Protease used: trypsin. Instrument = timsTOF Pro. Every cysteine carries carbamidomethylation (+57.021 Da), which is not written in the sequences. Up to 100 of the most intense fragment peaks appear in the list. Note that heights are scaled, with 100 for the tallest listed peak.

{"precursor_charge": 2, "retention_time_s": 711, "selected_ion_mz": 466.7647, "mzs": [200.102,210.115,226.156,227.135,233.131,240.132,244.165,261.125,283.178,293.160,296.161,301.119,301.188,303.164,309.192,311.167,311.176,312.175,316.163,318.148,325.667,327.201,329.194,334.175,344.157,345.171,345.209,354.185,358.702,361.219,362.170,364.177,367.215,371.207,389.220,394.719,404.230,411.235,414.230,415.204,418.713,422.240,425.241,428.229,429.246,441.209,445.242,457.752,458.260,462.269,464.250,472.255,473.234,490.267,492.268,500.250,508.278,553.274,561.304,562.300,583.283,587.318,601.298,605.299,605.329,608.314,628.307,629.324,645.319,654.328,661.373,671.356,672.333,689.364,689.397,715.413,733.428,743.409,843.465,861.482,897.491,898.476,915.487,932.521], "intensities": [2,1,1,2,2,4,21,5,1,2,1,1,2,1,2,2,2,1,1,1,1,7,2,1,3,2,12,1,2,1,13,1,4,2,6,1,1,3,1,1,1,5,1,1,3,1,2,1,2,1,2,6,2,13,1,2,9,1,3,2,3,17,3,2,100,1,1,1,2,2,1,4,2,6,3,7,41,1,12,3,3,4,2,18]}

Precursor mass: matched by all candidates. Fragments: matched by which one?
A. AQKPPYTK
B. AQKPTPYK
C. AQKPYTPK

Answer C: AQKPYTPK.

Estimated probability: 0.99
Fragment matches: y2 = 244.165, y3 = 345.209, y4 = 508.278, y5 = 605.329, y5^2+ = 303.164, y6 = 733.428, y6^2+ = 367.215, y7 = 861.482, b2 = 200.102, b6 = 689.364, y2-18 = 226.156, y2-17 = 227.135, y3-18 = 327.201, y4-18 = 490.267, y5-18 = 587.318, y6-18 = 715.413, y6-17^2+ = 358.702, y7-18 = 843.465, y7-18^2+ = 422.240, b3-17 = 311.167, b6-18 = 671.356, b6-17 = 672.333, parent-18^2+ = 457.752, parent = 932.521, internal PY = 261.125, internal PYT = 362.170, internal KPY = 389.220